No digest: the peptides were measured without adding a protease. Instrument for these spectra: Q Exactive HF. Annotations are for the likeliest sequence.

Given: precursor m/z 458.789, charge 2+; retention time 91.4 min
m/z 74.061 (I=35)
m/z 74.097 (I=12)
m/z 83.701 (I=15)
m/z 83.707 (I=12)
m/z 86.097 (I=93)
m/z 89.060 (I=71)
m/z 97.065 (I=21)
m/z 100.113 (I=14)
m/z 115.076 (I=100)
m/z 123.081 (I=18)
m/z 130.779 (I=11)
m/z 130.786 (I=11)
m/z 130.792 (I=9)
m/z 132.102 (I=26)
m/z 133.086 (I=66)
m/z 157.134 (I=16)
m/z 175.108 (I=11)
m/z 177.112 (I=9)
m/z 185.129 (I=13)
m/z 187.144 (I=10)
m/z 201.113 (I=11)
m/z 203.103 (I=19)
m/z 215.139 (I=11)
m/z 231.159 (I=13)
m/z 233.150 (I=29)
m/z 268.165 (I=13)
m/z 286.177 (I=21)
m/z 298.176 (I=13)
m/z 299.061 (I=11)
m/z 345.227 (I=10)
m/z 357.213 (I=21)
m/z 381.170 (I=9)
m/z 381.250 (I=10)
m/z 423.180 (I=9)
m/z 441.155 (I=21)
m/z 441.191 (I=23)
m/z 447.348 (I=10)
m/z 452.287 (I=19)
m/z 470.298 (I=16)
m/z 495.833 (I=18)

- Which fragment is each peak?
  74.06: immonium T
86.10: immonium L/I
132.10: y1
157.13: a2
185.13: b2
215.14: y2-18
233.15: y2
268.17: b3-18
286.18: b3
357.21: ATLA internal
381.25: b4-18
452.29: b5-18
470.30: b5

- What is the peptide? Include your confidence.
  IATLAITTL [99%]

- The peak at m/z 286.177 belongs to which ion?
  The peak at m/z 286.177 is assigned to b3, which represents the first 3 residues (IAT), charge 1+.

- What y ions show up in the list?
  y1 and y2.

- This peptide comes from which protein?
  Coatomer subunit gamma-2 (COPG2, Q9UBF2), residues 340 to 348; it is shared, with other genes numbering 1.